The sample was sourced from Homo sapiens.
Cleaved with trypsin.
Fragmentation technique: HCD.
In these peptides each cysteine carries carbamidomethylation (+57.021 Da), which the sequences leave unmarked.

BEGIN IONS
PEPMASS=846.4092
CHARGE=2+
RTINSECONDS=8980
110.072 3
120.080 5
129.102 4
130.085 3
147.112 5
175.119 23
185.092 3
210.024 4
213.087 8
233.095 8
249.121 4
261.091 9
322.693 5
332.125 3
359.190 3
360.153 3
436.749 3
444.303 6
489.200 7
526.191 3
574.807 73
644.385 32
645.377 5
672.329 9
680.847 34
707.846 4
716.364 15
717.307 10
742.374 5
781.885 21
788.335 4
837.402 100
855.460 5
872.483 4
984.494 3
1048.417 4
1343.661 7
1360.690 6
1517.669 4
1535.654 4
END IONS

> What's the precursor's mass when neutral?
1690.804 Da, where the mass equals 2 times (m/z − 1.00728).

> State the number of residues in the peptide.
Number of residues: 14.

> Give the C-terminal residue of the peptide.
Arginine (R).

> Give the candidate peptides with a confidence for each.
EMAPDFELDAELRR
Estimated confidence: 99%

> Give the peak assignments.
y(1) +R at 175.119, y(3) +LR at 444.303, y(5) +AE at 644.385, y(7) +LD at 872.483, y(7)++ at 436.749, y(9)++ +FE at 574.807, y(11) +PD at 1360.690, y(11)++ at 680.847, y(12)++ +A at 716.364, y(13)++ +M at 781.885, b(2) +EM at 261.091, b(3) +A at 332.125, b(9) at 1048.417, y(6)-NH3 at 742.374, y(7)-NH3 at 855.460, y(11)-NH3 at 1343.661, y(11)-NH3++ at 672.329, y(12)-NH3++ at 707.846, b(5)-H2O at 526.191, a(2) at 233.095, prec-H2O++ at 837.402, PD-CO internal at 185.092, PD internal at 213.087, PDF internal at 360.153, PDFE internal at 489.200, PDFELD internal at 717.307, imm F at 120.080

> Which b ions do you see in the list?
b2, b3 and b9.

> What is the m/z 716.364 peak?
m/z 716.364 is identified as y(12)++, representing the last 12 residues (APDFELDAELRR), charge 2+.

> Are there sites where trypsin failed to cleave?
missed=1; after R13.